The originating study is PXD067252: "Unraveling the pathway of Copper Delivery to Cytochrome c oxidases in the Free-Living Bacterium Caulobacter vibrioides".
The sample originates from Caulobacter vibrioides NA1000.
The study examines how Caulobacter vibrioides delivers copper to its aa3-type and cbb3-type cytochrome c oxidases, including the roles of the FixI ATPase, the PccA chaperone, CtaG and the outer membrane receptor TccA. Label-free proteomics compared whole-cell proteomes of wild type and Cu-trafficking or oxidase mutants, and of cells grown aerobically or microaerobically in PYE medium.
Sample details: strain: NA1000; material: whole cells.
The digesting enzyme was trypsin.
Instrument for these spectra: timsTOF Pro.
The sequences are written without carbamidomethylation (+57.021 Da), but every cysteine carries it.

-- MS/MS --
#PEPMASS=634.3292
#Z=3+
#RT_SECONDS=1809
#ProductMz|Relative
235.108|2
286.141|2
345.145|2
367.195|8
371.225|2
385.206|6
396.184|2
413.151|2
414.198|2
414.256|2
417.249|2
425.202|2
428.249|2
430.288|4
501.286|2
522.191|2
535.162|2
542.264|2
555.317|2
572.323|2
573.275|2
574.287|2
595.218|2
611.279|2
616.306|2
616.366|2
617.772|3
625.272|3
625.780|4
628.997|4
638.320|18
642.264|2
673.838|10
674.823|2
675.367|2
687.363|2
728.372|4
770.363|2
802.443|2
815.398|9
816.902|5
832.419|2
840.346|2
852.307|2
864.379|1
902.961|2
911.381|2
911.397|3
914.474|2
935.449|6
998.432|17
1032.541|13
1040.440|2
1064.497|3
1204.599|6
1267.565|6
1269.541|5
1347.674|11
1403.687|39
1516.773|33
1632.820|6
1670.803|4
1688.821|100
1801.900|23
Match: VLGDLGAGADTVSEGEVRR
Confidence in the match: firm, 99%
Precursor mass error: +0.4 ppm
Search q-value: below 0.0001
Stretches of unproven order: G3-D4, G8-A9, T11-V12, S13-E16, V17-R19
Interpreted peaks:
  430.288 y3 +VRR
  832.419 y7
  1032.541 y9 +TV
  574.287 y10++ +D
  638.320 y12++ +GA
  673.838 y13++ +A
  1403.687 y14 +G
  1516.773 y15 +L
  1688.821 y17 +GD
  1801.900 y18 +L
  385.206 b4
  555.317 b6 +LG
  728.372 y6-NH3
  815.398 y7-NH3
  914.474 y8-NH3
  1670.803 y17-H2O
  367.195 b4-H2O
  286.141 int LGD